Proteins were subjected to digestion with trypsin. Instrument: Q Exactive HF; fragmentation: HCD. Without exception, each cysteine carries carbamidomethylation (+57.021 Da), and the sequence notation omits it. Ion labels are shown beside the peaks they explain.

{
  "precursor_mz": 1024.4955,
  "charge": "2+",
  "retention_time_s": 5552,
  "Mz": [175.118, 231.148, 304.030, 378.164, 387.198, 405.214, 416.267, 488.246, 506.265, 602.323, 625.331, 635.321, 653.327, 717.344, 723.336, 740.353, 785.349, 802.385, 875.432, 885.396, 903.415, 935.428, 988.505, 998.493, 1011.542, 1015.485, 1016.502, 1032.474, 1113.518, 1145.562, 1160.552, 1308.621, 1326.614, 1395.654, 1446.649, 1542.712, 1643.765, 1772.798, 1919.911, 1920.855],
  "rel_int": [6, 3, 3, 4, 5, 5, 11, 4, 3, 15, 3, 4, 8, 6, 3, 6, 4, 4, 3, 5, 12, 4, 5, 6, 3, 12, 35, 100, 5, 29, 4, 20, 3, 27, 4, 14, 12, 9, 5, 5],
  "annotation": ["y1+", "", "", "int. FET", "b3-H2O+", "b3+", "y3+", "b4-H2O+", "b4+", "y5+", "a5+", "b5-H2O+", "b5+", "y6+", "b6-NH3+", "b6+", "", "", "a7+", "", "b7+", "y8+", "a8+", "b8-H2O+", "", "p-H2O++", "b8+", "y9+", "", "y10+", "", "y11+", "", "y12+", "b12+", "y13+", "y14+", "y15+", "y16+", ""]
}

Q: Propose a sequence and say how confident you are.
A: {"KFETFSYLPSMDADQIR": "99%"}

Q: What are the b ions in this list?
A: b3, b4, b5, b6, b7, b8 and b12.

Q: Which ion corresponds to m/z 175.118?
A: It is y1+ at m/z 175.118: the last residue (R), charge 1+.